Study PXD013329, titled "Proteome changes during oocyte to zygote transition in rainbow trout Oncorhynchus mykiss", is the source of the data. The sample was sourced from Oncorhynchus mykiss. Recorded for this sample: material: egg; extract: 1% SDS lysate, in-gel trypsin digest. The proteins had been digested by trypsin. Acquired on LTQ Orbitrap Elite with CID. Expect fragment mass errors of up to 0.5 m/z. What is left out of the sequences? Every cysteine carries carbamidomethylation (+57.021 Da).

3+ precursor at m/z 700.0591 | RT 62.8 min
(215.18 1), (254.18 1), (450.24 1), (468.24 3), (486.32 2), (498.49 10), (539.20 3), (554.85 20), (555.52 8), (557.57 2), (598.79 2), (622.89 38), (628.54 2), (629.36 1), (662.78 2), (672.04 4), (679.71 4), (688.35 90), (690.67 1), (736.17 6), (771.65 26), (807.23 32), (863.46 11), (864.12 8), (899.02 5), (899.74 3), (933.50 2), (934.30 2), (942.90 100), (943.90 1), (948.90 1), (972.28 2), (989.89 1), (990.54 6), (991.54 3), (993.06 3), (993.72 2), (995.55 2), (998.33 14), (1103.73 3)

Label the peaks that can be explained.
y(8)	995.55
y(8)^2	498.49
y(9)^2	554.85
y(11)^2	672.04
y(12)^2	736.17
y(13)^2	771.65
y(14)^2	807.23
y(15)^2	863.46
y(16)^2	899.02
y(17)^2	942.90
y(18)^2	993.06
b(2)	215.18
b(5)	486.32
b(6)	557.57
b(10)	990.54
b(11)	1103.73
y(17)-H2O^2	933.50
y(17)-H2O^3	622.89
b(5)-H2O	468.24
b(6)-H2O	539.20
b(10)+i	991.54

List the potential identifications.
1) LTSALAAQFSIPIKFEYAK [99%]

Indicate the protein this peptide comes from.
Vitellogenin (vtg1, Q92093), residues 95 to 113; it is shared, with other genes numbering 44.

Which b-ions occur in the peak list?
b2, b5, b6, b10 and b11.